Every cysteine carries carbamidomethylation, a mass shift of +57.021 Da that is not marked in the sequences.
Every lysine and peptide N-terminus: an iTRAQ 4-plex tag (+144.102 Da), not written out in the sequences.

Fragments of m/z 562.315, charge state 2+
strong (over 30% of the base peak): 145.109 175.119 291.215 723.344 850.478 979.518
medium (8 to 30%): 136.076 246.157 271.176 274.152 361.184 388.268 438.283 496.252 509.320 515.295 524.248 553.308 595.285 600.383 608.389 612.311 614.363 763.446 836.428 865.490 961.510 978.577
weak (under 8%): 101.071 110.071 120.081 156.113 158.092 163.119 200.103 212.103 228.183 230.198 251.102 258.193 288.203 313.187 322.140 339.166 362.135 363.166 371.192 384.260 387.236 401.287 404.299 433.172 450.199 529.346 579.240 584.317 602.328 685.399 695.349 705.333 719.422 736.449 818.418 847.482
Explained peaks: y(1) 175.119; y(2) 288.203; y(3) 401.287; y(4) 529.346; y(5) 600.383; y(6) 763.446; y(7) 850.478; b(1) 274.152; b(2) 361.184; b(3) 524.248; b(4) 595.285; b(5) 723.344; b(6) 836.428; y(1)-NH3 158.092; y(2)-NH3 271.176; y(3)-NH3 384.260; b(5)-H2O 705.333; b(6)-H2O 818.418; a(1) 246.157; a(3) 496.252; a(5) 695.349; prec-H2O++ 553.308; internal AQ 200.103; internal SY 251.102; internal AQI 313.187; internal SYA 322.140; internal YAQ 363.166; internal SYAQ 450.199; Imm-Q 101.071; Imm-Y 136.076; cleaved tag 145.109
Putative peptide: ESYAQILR (prob. 99%)
PTMs: only the fixed ones
Elemental formula: C47[13C]3H82N13[15N]O15
Share of listed intensity explained: 53%
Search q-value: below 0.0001
Neutral mass: 1122.615 Da
Order taken from the database: none

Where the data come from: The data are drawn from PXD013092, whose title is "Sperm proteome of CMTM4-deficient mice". Sampled organism(s): Mus musculus. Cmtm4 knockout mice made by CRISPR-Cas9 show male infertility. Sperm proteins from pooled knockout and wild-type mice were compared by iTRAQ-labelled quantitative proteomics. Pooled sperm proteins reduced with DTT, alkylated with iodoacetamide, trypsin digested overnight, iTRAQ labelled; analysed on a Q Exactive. Sample details: material: sperm; itraq mix: Cmtm4 knockout and wild type. Proteins were digested with trypsin. MS instrument: Q Exactive.